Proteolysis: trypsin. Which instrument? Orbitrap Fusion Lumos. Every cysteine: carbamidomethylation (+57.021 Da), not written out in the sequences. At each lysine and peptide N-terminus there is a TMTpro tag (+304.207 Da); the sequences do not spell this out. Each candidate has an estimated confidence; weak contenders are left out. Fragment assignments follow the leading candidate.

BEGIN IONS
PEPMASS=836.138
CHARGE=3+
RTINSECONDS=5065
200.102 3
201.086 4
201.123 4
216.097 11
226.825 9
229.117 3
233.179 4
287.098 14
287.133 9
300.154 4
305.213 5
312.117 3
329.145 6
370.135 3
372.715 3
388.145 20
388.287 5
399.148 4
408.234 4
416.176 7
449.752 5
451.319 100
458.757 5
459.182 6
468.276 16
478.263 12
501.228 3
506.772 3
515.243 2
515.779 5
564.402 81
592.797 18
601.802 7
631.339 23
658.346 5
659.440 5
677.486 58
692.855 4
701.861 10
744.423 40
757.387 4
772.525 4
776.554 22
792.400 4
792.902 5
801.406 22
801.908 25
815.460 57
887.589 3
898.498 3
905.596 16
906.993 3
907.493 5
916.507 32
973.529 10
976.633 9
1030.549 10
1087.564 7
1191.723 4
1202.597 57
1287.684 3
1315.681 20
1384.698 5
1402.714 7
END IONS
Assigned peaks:
451.319,y1 +K
564.402,y2 +L
677.486,y3 +L
776.554,y4 +V
905.596,y5 +E
976.633,y6 +A
1191.723,y8 +SQ
468.276,b1 +Y
631.339,b2 +Y
744.423,b3 +L
815.460,b4 +A
916.507,b5 +T
973.529,b6 +G
1030.549,b7 +G
1087.564,b8 +G
1202.597,b9 +D
1315.681,b10 +I
1402.714,b11 +S
887.589,y5-H2O
898.498,b5-H2O
1384.698,b11-H2O
1287.684,a10
200.102,int. QA
201.086,int. AE
201.123,int. IS
216.097,int. SQ
229.117,int. DI
287.098,int. GGGD
287.133,int. SQA
300.154,int. AEV
329.145,int. QAE
416.176,int. SQAE
305.213,intact tag
Hits: {"YYLATGGGDISQAEVLLK": "high"}
Molecular formula: C102[13C]14H186N22[15N]4O34 | Calculated monoisotopic mass: 2505.3976 Da | Cleavages seen: 17 of 17 | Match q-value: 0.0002 | Observed mass: 2505.392 Da | Order not fixed by the main ion series: none